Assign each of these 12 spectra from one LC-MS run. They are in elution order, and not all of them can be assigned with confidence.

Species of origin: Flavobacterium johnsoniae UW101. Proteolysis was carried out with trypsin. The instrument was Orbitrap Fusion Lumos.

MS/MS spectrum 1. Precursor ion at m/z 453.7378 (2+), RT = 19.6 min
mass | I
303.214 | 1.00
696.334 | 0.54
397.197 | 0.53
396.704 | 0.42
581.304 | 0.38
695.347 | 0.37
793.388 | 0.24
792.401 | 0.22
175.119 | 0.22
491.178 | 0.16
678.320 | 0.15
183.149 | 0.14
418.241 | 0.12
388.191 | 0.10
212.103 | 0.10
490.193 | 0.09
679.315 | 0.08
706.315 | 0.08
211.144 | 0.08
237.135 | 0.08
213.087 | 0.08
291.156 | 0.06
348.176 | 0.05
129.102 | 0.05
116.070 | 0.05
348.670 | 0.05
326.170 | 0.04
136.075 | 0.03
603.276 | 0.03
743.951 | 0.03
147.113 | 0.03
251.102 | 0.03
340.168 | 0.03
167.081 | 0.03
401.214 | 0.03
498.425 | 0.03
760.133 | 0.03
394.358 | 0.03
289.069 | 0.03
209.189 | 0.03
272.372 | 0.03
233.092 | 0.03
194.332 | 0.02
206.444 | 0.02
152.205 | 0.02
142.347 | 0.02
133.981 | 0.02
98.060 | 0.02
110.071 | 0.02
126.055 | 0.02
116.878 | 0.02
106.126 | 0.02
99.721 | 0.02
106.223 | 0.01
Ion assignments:
y2	303.214
y5	696.334
y6^2+	397.197
y4	581.304
y6	793.388
y1	175.119
internal-PN[Deamidated]YD	491.178
y5-H2O	678.320
a2	183.149
y3	418.241
y6-H2O^2+	388.191
b2	211.144
internal-PN[Deamidated]	213.087
y4^2+	291.156
y5^2+	348.670
b3	326.170
immonium Y	136.075
y3-NH3	401.214
Top candidate: LPN[Deamidated]YDKR [firm, 99%]

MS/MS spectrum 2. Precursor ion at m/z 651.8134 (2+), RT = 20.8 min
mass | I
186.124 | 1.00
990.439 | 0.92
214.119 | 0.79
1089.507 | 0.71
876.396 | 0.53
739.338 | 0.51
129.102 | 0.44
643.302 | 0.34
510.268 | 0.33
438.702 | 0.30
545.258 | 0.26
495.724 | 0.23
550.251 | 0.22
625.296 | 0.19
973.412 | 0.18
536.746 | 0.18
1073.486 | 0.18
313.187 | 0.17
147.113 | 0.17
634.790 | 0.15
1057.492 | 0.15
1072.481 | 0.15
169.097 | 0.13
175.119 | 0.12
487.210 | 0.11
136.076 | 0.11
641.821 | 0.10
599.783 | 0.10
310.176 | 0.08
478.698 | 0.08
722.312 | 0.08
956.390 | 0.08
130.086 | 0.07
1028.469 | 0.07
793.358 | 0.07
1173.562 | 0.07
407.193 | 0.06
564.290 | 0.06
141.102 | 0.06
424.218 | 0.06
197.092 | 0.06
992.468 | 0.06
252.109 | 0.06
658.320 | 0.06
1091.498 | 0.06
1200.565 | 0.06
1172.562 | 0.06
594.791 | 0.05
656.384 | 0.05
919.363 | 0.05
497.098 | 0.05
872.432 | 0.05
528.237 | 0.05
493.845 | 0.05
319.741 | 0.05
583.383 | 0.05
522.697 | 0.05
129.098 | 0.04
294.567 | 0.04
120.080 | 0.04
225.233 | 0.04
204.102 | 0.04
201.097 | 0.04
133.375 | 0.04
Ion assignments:
a2	186.124
y8	990.439
b2	214.119
y9	1089.507
y7	876.396
y6	739.338
precursor-NH3^2+	643.302
y4	510.268
y7^2+	438.702
y9^2+	545.258
y8^2+	495.724
y5	625.296
y8-NH3	973.412
y9-NH3^2+	536.746
y9-NH3 13C	1073.486
b3	313.187
y9-NH3	1072.481
y1	175.119
y8-NH3^2+	487.210
y6-NH3	722.312
b7	793.358
b5	564.290
b2-NH3	197.092
internal-NH	252.109
y10^2+	594.791
immonium F	120.080
Top candidate: NVVNHNDFTSR [firm, 99%]

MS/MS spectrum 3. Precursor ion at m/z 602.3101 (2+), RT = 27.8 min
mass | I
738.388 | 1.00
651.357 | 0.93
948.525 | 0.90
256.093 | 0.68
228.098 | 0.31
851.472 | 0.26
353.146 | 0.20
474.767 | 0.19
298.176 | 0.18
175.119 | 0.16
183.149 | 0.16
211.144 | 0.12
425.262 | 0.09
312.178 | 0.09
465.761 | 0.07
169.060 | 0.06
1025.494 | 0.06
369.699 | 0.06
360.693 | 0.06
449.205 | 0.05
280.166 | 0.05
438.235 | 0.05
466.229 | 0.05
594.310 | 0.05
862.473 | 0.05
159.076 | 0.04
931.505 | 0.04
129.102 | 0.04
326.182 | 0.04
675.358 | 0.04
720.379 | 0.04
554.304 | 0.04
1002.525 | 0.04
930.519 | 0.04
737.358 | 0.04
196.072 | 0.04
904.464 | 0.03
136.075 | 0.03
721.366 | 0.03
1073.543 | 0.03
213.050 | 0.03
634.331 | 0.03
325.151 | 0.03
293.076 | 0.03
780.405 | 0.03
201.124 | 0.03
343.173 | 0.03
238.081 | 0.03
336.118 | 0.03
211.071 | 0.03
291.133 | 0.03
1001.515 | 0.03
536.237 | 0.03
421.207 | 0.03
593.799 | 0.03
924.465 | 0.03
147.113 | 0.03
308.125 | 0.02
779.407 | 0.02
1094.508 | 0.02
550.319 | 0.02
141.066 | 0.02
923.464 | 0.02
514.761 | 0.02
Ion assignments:
y6	738.388
y5	651.357
y8	948.525
b2	256.093
a2	228.098
y7	851.472
b3	353.146
y8^2+	474.767
internal-PLS	298.176
y1	175.119
internal-PL-CO	183.149
internal-PL	211.144
y3	425.262
y2	312.178
y8-H2O^2+	465.761
y6^2+	369.699
y6-H2O^2+	360.693
b4-NH3	449.205
internal-PLS-H2O	280.166
a4	438.235
b4	466.229
y8-NH3	931.505
y5^2+	326.182
y6-H2O	720.379
y4	554.304
y8-H2O	930.519
y6-NH3	721.366
y5-NH3	634.331
a3	325.151
internal-LS	201.124
b2-H2O	238.081
b3-NH3	336.118
b5-NH3	536.237
precursor-NH3^2+	593.799
Top candidate: [Delta:H(2)C(2)]-DNPLSPEIHR [good, 85%]

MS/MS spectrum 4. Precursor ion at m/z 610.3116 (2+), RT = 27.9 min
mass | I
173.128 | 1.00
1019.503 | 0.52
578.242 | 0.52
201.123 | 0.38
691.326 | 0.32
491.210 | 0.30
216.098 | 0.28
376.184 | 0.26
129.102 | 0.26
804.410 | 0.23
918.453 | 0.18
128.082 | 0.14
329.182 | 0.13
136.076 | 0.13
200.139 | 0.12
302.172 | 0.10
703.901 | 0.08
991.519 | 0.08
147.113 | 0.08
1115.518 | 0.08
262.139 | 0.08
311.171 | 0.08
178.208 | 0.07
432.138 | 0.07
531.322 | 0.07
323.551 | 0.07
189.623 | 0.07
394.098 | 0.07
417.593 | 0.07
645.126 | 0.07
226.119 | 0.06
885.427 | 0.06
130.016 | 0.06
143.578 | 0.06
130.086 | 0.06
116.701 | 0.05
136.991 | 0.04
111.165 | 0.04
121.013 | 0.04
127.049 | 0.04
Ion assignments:
a2	173.128
y9	1019.503
y5	578.242
b2	201.123
y6	691.326
y4	491.210
internal-TN	216.098
y3	376.184
y1-H2O	129.102
y7	804.410
y8	918.453
internal-TNL	329.182
b3	302.172
y1	147.113
y2	262.139
internal-TNL-H2O	311.171
internal-SN[Deamidated]ND	432.138
y1-NH3	130.086
Top candidate: TVTNLLSN[Deamidated]NDK [good, 95%]

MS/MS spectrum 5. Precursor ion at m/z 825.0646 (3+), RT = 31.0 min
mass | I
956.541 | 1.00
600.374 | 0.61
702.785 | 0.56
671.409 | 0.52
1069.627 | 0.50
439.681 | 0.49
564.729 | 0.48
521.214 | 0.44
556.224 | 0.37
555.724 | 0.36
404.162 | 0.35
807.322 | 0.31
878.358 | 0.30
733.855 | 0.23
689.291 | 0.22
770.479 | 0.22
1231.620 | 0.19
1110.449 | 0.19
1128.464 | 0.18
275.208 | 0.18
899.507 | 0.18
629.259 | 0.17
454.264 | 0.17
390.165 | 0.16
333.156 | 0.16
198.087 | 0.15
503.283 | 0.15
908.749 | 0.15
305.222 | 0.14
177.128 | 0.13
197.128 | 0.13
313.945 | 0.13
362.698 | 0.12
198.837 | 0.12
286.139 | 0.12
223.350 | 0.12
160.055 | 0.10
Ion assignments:
y9	956.541
y5	600.374
b12^2+	702.785
y6	671.409
y10	1069.627
b8^2+	439.681
b10^2+	564.729
b9^2+	521.214
b10-H2O^2+ 13C	556.224
b10-H2O^2+	555.724
b7^2+	404.162
b7	807.322
b8	878.358
y7	770.479
b10-H2O	1110.449
y2	275.208
b11-H2O^2+	629.259
internal-PEVK	454.264
a3	333.156
b2	198.087
internal-GEV	286.139
Top candidate: [Delta:H(2)C(2)]-NGYHGDHAYSFEIGEVAPEVKK [good, 90%]

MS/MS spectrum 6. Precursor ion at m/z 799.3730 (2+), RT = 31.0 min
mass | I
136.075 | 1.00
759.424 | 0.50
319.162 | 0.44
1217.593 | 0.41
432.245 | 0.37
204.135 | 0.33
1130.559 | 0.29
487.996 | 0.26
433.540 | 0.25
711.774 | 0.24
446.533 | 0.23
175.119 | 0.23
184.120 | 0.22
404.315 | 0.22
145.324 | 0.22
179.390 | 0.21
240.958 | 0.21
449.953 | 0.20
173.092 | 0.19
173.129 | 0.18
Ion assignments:
immonium Y	136.075
y7	759.424
y3	319.162
y11	1217.593
y4	432.245
y2	204.135
y10	1130.559
Top candidate: DTYSNQEVEVIDGK as its M+1 isotope [good, 90%]

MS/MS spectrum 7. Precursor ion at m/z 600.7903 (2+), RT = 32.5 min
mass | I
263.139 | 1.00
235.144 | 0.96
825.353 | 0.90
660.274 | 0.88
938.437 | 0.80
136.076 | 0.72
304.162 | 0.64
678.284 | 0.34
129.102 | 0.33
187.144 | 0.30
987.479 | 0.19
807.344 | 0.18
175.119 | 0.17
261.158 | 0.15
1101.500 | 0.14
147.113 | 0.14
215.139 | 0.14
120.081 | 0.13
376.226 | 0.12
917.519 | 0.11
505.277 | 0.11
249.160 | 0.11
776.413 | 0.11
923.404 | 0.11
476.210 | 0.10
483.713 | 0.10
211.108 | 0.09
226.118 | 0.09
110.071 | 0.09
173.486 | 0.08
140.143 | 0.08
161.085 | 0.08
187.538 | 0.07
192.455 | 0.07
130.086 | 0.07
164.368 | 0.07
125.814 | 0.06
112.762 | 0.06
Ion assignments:
b2	263.139
a2	235.144
y6	825.353
y5-H2O	660.274
y7	938.437
immonium Y	136.076
y2	304.162
y5	678.284
y6-H2O	807.344
y1	175.119
internal-IF	261.158
y8	1101.500
immonium F	120.081
b3	376.226
b4-H2O	505.277
y4	476.210
Top candidate: VYIFW[Oxidation]GDER [good, 90%]

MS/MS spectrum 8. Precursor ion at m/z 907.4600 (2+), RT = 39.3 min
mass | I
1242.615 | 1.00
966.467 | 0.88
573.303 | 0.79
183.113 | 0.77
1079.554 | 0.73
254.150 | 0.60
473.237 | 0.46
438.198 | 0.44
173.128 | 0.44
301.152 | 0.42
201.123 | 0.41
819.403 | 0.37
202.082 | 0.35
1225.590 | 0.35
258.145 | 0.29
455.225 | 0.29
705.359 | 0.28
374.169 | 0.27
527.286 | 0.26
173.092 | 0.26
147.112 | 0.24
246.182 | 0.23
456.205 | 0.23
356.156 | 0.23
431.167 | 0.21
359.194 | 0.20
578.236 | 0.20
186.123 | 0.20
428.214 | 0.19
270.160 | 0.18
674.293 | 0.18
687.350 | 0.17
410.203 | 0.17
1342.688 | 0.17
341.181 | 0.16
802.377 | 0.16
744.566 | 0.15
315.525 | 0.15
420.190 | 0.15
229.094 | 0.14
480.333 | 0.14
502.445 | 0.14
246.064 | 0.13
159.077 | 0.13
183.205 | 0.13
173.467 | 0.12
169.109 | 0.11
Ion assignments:
y9	1242.615
y7	966.467
y4-H2O	573.303
b2-H2O	183.113
y8	1079.554
b3-H2O	254.150
b5	473.237
a2	173.128
internal-SNV	301.152
b2	201.123
y6	819.403
internal-SN	202.082
y9-NH3	1225.590
y2-H2O	258.145
b5-H2O	455.225
y5	705.359
internal-TASN	374.169
internal-TA	173.092
y1	147.112
b5-NH3	456.205
internal-NNW[Oxidation]	431.167
b4	359.194
internal-FNNW[Oxidation]	578.236
y5-H2O	687.350
b4-H2O	341.181
y6-NH3	802.377
internal-NN	229.094
internal-AS	159.077
Top candidate: VTASNVYLFNNW[Oxidation]IEK [fair, 70%]

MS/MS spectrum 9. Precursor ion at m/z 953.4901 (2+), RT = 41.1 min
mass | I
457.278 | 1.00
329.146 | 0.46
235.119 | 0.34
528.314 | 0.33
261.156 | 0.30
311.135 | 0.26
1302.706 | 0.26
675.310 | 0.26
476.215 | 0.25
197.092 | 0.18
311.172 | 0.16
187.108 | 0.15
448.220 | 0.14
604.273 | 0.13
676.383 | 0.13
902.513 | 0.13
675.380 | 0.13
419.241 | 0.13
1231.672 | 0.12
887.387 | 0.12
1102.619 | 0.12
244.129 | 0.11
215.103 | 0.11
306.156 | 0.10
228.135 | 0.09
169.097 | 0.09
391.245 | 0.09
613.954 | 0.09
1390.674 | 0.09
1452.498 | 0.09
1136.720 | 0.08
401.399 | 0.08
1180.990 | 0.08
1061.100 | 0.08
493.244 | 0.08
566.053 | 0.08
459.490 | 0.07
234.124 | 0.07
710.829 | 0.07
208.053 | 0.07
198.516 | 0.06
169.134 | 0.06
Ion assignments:
y4	457.278
b3	329.146
y5	528.314
y2	261.156
b3-H2O	311.135
y12	1302.706
b6	675.310
b4	476.215
b2-H2O	197.092
internal-PVN	311.172
a2	187.108
a4	448.220
b5	604.273
y8	902.513
y6	675.380
y11	1231.672
b8-H2O	887.387
y10	1102.619
y2-NH3	244.129
b2	215.103
internal-VQ	228.135
internal-AP	169.097
Top candidate: [Delta:H(2)C(2)]-TSNFQAETVQVFAPVNK [good, 90%]

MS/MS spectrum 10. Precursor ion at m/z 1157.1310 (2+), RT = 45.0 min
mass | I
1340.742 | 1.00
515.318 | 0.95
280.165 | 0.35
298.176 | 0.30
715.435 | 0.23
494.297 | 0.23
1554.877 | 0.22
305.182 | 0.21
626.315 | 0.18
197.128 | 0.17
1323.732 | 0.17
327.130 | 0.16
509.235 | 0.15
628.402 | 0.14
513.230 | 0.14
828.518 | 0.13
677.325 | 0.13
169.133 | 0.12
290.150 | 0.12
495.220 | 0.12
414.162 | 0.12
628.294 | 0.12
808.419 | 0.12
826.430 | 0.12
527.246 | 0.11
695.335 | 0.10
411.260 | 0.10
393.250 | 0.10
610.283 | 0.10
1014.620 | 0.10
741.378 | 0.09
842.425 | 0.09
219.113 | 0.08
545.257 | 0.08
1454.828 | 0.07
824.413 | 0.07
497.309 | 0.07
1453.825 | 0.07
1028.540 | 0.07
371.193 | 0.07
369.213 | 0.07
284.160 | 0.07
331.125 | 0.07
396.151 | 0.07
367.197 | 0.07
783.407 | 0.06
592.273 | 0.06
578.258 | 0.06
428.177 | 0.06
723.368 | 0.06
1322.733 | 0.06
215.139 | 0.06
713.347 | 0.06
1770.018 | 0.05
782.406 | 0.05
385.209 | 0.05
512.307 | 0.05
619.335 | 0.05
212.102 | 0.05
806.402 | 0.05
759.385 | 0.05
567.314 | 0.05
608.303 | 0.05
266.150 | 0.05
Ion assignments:
y13	1340.742
y5	515.318
internal-PVT-H2O	280.165
internal-PVT	298.176
y7	715.435
y15	1554.877
y3	305.182
internal-PNDSVI	626.315
internal-PV	197.128
internal-PND	327.130
y6	628.402
internal-PNDSV	513.230
y8	828.518
internal-PV-CO	169.133
internal-PNDS	414.162
b7-H2O	628.294
b6-H2O	527.246
internal-PVTI	411.260
y10	1014.620
b8-H2O	741.378
b9-H2O	842.425
b6	545.257
y14 13C	1454.828
y5-H2O	497.309
y14	1453.825
internal-SSPV	371.193
internal-PIGT	369.213
internal-SPV	284.160
b4-H2O	331.125
b5-H2O	428.177
y13-H2O	1322.733
internal-TI	215.139
internal-SPVT	385.209
internal-PVTIT	512.307
internal-PN	212.102
b8	759.385
internal-SPV-H2O	266.150
Top candidate: SSSSPVTITIPNDSVISLPIGTK [good, 90%]

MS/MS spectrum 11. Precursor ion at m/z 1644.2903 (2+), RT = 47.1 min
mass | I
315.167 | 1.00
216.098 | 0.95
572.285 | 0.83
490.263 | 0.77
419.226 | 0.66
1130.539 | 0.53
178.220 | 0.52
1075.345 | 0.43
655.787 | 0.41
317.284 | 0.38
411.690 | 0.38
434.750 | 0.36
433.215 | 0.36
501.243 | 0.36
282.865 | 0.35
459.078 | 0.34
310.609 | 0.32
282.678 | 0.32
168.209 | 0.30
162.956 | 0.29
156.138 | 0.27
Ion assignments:
b3	315.167
b2	216.098
b5	572.285
y5	490.263
y4	419.226
y10	1130.539
b4	501.243
Top candidate: TNVWAPLADGSLNTTQMDQLSYNYLAGTNK as its M+1 isotope [tentative, 60%]

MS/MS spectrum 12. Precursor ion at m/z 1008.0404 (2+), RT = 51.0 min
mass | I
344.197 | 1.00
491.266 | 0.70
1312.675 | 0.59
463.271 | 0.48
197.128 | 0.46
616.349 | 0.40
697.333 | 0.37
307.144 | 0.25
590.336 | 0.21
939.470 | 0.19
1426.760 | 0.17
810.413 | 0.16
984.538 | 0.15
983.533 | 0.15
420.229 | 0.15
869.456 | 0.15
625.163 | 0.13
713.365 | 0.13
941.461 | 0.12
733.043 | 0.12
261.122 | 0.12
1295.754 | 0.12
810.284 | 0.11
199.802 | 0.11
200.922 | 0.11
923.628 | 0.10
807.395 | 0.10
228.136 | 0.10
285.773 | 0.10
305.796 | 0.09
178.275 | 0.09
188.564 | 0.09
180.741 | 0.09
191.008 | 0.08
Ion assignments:
b3	344.197
b4	491.266
y11	1312.675
a4	463.271
b2	197.128
y5	616.349
internal-PYIHAD	697.333
y2	307.144
b5	590.336
y8	939.470
y3	420.229
y6-H2O	713.365
internal-PY	261.122
Top candidate: [Delta:H(2)C(2)]-LGFFVLPYIHADPVLC[Carbamidomethyl]K [good, 90%]